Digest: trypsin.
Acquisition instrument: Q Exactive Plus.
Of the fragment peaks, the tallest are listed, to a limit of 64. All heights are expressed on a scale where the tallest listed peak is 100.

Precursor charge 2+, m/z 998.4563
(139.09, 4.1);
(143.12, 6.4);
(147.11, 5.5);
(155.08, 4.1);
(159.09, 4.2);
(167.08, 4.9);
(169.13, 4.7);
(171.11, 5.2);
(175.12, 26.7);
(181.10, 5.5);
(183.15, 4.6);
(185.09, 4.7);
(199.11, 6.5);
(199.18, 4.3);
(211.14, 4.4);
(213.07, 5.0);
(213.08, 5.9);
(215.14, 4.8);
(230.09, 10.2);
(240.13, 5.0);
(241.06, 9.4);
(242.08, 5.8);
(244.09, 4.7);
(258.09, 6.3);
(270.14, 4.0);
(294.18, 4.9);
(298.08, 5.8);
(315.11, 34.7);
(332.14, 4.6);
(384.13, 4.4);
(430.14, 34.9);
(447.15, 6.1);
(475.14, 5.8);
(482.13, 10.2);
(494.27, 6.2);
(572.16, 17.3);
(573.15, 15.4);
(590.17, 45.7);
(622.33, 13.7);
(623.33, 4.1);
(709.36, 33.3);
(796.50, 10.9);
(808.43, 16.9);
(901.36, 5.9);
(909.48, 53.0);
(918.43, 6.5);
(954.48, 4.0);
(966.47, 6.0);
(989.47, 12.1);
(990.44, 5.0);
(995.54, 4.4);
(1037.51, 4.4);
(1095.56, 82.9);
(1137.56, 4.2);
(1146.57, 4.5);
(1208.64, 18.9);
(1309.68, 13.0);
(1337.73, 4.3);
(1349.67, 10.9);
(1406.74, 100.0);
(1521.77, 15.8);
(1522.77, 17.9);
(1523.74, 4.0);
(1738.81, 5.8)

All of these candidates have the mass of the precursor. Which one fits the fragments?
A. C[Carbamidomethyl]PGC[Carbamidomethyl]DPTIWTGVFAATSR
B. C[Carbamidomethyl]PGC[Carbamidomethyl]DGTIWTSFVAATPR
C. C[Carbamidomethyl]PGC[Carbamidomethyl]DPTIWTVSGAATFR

The answer is C. b and y ions matched: 15 for A, 9 for B and 18 for C.

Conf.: 99%
What each peak is: int(PG) 155.08 | imm. W 159.09 | int(PT-CO) 171.11 | y1 175.12 | int(PT-H2O) 181.10 | int(PT) 199.11 | int(TI) 215.14 | a2 230.09 | b2 258.09 | b3 315.11 | int(PGC[Carbamidomethyl]D) 430.14 | a4 447.15 | b4 475.14 | y4 494.27 | b5-H2O 572.16 | b5 590.17 | y6 622.33 | y7 709.36 | y8 808.43 | b8 901.36 | y9 909.48 | y17++ 918.43 | precursor-H2O++ 989.47 | y10 1095.56 | y11 1208.64 | y12 1309.68 | y13 1406.74 | y14 1521.77 | y14 M+1 1522.77 | y16 1738.81